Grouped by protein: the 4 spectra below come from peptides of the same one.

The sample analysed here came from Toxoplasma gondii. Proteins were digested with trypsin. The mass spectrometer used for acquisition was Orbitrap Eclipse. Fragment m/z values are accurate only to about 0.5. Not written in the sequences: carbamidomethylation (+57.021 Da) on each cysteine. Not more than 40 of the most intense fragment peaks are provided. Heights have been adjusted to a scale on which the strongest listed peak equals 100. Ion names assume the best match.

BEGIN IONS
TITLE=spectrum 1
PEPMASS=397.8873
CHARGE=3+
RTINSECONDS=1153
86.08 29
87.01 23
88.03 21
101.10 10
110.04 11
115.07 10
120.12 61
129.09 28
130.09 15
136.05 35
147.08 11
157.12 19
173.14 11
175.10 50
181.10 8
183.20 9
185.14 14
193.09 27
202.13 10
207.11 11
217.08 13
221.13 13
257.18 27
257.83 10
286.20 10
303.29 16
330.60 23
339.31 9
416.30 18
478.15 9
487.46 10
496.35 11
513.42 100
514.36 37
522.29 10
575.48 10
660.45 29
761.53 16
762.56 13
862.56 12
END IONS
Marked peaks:
y1 +R: 175.10
y2 +K: 303.29
y3 +L: 416.30
y4 +P: 513.42
y4²⁺: 257.18
y5 +F: 660.45
y5³⁺: 221.13
y6 +T: 761.53
y7 +T: 862.56
b2 +NS: 202.13
y1-H2O: 157.12
y2-NH3: 286.20
b2-NH3: 185.14
immonium L/I: 86.08
immonium F: 120.12
y4 13C: 514.36
Likeliest peptide: NSQTTFPLKR
Confidence: 0.99
Other candidates: none found

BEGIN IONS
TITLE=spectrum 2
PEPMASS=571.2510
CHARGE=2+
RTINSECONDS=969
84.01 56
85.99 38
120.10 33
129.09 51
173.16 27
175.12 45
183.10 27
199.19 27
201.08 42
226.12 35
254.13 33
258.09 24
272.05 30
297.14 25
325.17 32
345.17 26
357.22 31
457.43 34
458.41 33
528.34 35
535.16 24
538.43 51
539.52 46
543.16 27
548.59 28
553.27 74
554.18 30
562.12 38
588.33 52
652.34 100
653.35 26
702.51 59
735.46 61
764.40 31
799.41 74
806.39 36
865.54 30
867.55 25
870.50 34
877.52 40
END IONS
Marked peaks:
y1 +R: 175.12
y4 +ESM[+15.9949]: 538.43
y5 +N: 652.34
y6 +F: 799.41
y7 +A: 870.50
b2 +EA: 201.08
b3 +A: 272.05
b2-H2O: 183.10
b3-H2O: 254.13
b4-H2O: 325.17
a2: 173.16
prec-H2O²⁺: 562.12
immonium F: 120.10
y5 13C: 653.35
Likeliest peptide: EAAAFNESM[+15.9949]R
Confidence: 0.99
Other candidates: none found

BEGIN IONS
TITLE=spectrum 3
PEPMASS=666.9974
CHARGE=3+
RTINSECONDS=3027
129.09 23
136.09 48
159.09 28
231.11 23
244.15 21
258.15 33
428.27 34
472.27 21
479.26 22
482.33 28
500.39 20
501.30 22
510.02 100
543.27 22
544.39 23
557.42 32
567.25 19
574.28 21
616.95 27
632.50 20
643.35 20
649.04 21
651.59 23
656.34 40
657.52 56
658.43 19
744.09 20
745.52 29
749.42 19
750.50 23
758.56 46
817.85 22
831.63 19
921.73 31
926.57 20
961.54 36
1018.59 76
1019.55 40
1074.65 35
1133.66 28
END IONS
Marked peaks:
y2 +PK: 244.15
y4 +PS: 428.27
y6 +NT: 643.35
y7 +D: 758.56
y9 +PY: 1018.59
y9²⁺: 510.02
y10 +D: 1133.66
y10²⁺: 567.25
y11²⁺ +V: 616.95
b2 +TG: 159.09
b3 +V: 258.15
b5 +NQ: 500.39
b8-H2O: 749.42
a5: 472.27
b5-H2O or b10-H2O²⁺: 482.33
y14²⁺ or b8-NH3: 750.50
immonium Y: 136.09
y9 13C: 1019.55
Likeliest peptide: TGVNQPVAVDPYDNTPSPK
Confidence: 0.99
Other candidates: none found

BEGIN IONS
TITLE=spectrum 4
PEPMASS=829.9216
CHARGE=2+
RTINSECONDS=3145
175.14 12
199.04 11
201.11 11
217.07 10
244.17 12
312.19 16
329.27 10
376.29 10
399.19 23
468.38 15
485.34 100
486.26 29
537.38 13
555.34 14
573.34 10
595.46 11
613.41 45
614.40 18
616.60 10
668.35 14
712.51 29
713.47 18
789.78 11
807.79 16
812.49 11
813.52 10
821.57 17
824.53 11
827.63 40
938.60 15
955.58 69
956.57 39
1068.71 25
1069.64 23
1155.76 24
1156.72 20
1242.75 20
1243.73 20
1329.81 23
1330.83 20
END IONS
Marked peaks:
y1 +R: 175.14
y5: 485.34
y6 +Q: 613.41
y7 +V: 712.51
y8 +D: 827.63
y9 +Q: 955.58
y10 +I: 1068.71
y11 +S: 1155.76
y12 +S: 1242.75
y13 +S: 1329.81
b2 +ES: 217.07
y5-NH3: 468.38
y6-H2O: 595.46
y9-NH3: 938.60
b2-H2O: 199.04
b3-H2O: 312.19
b4-H2O: 399.19
b6-H2O: 573.34
y6 13C: 614.40
y9 13C: 956.57
y11 13C: 1156.72
y13 13C: 1330.83
Likeliest peptide: ESLSSSIQDVQPGGVR
Confidence: 0.99
Other candidates: none found

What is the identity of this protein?
Omega secalin, putative (TGME49_231960, S8EZU9).